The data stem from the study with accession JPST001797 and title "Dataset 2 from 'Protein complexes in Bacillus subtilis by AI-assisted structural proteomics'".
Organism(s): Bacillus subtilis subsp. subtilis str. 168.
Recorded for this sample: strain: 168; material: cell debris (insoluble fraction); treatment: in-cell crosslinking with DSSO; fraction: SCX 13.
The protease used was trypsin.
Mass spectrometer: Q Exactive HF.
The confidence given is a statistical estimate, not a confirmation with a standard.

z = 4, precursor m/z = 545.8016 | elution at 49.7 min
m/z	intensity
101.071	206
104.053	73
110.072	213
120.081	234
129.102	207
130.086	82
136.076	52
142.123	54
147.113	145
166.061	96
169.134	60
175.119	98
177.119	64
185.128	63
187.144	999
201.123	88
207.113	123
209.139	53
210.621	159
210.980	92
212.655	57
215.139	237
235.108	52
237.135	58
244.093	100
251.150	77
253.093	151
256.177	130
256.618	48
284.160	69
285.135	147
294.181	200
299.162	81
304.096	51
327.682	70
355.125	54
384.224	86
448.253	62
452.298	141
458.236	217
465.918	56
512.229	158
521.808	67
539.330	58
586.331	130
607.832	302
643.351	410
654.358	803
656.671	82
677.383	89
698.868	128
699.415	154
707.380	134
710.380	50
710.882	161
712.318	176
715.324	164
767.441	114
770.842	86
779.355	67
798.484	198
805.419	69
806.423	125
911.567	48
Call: RVPVSDLQAGDMIVIKPGER (firm, 99%)
Chemical formula: C94H162N28O29S
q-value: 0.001
Protein match: Zinc-transporting ATPase (zosA, O31688)
Residues: 150-169
Neutral mass: 2179.177 Da
Residues the ladder does not order: R1-V2, G10-D11, P17-E19
Labelled peaks: 101.071 imm. Q, 104.053 imm. M, 120.081 b2-NH3++, 175.119 y1, 177.119 b3++, 244.093 internal AGD, 256.177 b2, 284.160 internal PVS, 304.096 internal GDM, 327.682 b6++, 384.224 b7++, 448.253 b8++, 452.298 b4, 458.236 y4, 521.808 y9++, 539.330 b5, 586.331 y5, 607.832 y11++, 643.351 y12++, 654.358 b6, 698.868 y13-NH3++, 699.415 y6, 707.380 y13++, 767.441 b7, 798.484 y7, 911.567 y8